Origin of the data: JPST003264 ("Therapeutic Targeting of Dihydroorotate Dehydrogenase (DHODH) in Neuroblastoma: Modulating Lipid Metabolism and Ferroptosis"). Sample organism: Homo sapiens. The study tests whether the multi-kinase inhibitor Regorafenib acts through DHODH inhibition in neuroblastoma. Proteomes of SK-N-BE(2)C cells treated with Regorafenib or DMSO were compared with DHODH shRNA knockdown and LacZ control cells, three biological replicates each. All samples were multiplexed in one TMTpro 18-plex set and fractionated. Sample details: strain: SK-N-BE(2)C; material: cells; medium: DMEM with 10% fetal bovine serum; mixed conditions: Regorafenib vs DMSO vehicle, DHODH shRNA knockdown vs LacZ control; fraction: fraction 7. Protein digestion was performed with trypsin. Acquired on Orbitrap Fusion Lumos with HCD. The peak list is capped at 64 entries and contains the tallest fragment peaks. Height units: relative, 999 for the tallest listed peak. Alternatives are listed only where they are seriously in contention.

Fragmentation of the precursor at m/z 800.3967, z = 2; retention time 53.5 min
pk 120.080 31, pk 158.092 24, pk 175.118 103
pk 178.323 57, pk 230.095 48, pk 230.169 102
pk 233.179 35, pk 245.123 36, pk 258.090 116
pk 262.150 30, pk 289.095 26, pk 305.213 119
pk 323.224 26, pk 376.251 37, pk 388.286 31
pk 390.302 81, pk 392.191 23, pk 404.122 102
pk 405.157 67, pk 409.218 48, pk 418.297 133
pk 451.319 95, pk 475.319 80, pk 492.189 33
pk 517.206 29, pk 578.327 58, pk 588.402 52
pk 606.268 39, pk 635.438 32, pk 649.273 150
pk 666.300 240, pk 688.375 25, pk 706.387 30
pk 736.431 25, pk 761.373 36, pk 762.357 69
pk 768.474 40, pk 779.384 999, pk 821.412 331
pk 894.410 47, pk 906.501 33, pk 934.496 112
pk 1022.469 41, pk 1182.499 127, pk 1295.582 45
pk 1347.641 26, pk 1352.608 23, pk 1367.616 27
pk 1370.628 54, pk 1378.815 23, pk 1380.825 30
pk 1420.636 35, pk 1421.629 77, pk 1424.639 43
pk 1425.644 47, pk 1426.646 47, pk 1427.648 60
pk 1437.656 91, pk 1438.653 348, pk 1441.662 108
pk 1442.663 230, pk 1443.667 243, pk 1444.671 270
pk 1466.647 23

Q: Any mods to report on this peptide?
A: Yes, the peptide bears a TMTpro tag on the N-terminus, carbamidomethylation on C2 and carbamidomethylation on C7.

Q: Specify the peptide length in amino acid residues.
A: Residues: 10.

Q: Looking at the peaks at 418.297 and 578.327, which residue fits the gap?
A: The residue mass of cysteine (C) with carbamidomethylation is 160.031, which matches the gap of 160.030.

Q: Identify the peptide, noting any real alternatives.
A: (tmtpro)-LC(cam)QDLPC(cam)FSR, 99%

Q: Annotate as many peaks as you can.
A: 120.080 is immonium F | 158.092 is y1-NH3 | 175.118 is y1 | 230.095 is int PC(cam)-CO | 245.123 is y2-NH3 | 258.090 is int PC(cam) | 262.150 is y2 | 289.095 is int C(cam)Q | 305.213 is whole tag | 390.302 is a1 | 392.191 is y3-NH3 | 404.122 is int C(cam)QD | 405.157 is int PC(cam)F | 409.218 is y3 | 418.297 is b1 | 492.189 is int PC(cam)FS | 517.206 is int C(cam)QDL | 578.327 is b2 | 649.273 is y5-NH3 | 666.300 is y5 | 688.375 is b3-H2O | 706.387 is b3 | 761.373 is y6-H2O | 762.357 is y6-NH3 | 779.384 is y6 | 821.412 is b4 | 894.410 is y7 | 906.501 is a5 | 934.496 is b5 | 1022.469 is y8 | 1182.499 is y9

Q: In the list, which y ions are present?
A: y1, y2, y3, y5, y6, y7, y8 and y9.

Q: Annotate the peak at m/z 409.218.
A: At m/z 409.218 the ion is y3, which denotes the last 3 residues (FSR), charge 1+.